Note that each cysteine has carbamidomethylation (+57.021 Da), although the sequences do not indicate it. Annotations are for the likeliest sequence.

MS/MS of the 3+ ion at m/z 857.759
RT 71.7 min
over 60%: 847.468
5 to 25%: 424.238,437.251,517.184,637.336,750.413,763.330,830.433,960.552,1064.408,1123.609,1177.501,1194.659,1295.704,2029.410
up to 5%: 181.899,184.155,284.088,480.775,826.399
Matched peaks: 847.47 y7, 1123.61 y9, 1295.70 y11, 960.55 y8, 1064.41 b10, 1194.66 y10, 637.34 y5, 830.43 y7-NH3, 424.24 y7 2+, 1177.50 b11, 763.33 b7, 437.25 y3, 517.18 b5, 750.41 y6, 480.78 y8 2+
Proposed sequence: TDNADFVEGDLVTAYLPIAEYVR
Estimated probability: 0.99
Other possibilities: none close
Modified residues: none | Molecular formula: C116H175N27O39 | Cleavages seen: 12 of 22 | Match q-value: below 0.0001 | Order not shown by the fragments: T1-D5, F6-V7, E8-D10, A19-E20, Y21-R23

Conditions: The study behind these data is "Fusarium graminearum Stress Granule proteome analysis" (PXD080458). The biological material was derived from Fusarium graminearum. Recorded for this sample: extract: stress granule-enriched fraction. Digestion protease: trypsin. For these measurements the instrument was Q Exactive.